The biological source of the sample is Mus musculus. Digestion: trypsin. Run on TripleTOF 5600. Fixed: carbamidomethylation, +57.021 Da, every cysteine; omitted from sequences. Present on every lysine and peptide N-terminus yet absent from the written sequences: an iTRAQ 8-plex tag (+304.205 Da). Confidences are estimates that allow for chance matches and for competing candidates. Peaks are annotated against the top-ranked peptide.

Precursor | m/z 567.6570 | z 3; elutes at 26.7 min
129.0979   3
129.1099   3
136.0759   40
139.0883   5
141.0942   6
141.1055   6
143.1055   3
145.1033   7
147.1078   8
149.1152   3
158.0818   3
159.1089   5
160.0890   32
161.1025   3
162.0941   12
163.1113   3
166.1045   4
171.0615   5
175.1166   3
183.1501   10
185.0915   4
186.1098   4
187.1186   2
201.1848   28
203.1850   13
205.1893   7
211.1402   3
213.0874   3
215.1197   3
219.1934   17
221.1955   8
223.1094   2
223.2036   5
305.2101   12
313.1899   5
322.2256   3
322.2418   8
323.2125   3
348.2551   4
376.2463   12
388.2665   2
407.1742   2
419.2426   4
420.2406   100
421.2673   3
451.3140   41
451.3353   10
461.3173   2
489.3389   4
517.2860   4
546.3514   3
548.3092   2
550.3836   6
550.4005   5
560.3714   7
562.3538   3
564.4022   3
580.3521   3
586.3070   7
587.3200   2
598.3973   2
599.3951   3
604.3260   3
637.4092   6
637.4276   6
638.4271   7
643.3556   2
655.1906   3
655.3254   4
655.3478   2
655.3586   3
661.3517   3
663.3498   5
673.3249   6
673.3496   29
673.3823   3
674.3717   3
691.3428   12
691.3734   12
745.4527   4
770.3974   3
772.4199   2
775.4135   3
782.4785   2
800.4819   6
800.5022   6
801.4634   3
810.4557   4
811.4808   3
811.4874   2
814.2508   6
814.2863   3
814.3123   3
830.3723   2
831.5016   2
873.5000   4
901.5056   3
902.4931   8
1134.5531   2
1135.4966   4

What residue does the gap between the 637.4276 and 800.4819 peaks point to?
A residue mass of 163.0633, that of tyrosine (Y), matches the observed gap of 163.0543.

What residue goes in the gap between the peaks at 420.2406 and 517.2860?
Gap 97.0454: proline (P), residue mass 97.0528.

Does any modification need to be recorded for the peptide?
None.

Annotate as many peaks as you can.
m/z 136.08: immonium Y
m/z 305.21: whole tag
m/z 420.24: b1
m/z 451.31: y1
m/z 517.29: b2
m/z 550.38: y2
m/z 586.31: b3-H2O
m/z 604.33: b3
m/z 637.43: y3
m/z 673.35: b4-H2O
m/z 691.34: b4
m/z 770.40: b5-H2O
m/z 782.48: y4-H2O
m/z 800.48: y4
m/z 873.50: a6
m/z 901.51: b6

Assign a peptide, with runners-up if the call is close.
DPSSPLYSVK
Probability correct: 99%

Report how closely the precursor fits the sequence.
The mass error is -6.7 ppm, as the calculated m/z is 567.6608.

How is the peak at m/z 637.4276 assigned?
mz=637.4276; ion=y3; description=the last 3 residues (SVK), charge 1+